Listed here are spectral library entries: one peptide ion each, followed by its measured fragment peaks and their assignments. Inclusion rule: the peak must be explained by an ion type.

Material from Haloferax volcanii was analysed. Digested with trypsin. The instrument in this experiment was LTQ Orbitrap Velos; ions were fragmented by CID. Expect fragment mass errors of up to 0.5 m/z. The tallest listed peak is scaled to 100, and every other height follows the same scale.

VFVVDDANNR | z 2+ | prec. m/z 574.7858
219.05 <18>[a2]  247.07 <30>[b2]  346.16 <29>[b3]  403.19 <9>[y3]  417.27 <8>[a4]  427.29 <9>[b4-H2O]
445.27 <15>[b4]  451.74 <12>[y8²⁺]  474.35 <12>[y4]  525.25 <4>[y9²⁺]  565.91 <100>[prec-H2O²⁺]  589.29 <13>[y5]
704.31 <52>[y6]  705.32 <13>[y6 13C]  728.42 <5>[b7-H2O]  746.39 <4>[b7]  803.39 <69>[y7]  804.40 <17>[y7 13C]
902.48 <54>[y8]  903.47 <22>[y8 13C]
Confidence in the match: 0.99

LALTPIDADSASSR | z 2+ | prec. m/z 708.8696
244.16 <4>[y2-H2O]  298.23 <3>[b3]  371.32 <2>[a4]  381.17 <6>[b4-H2O]  399.23 <17>[b4]  400.21 <3>[b4 13C]
509.87 <29>[y10²⁺]  560.44 <14>[y11²⁺]  622.31 <5>[y6]  700.09 <47>[prec-H2O²⁺]  795.59 <3>[b8]  808.39 <7>[y8]
910.45 <3>[b9]  921.50 <3>[y9]  1018.51 <100>[y10]  1019.52 <44>[y10 13C]  1119.64 <13>[y11]  1120.57 <6>[y11 13C]
Confidence in the match: 0.99

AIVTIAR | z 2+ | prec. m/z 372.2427
157.12 <22>[a2 or y1-H2O]  185.12 <26>[b2]  246.15 <5>[y2]  280.19 <8>[y5²⁺]  284.19 <13>[b3]  359.25 <7>[y3]
360.34 <1>[y3 13C]  363.14 <26>[prec-H2O²⁺]  385.21 <4>[b4]  460.34 <33>[y4]  480.35 <3>[b5-H2O]  498.34 <3>[b5]
559.37 <100>[y5]
Confidence in the match: 0.99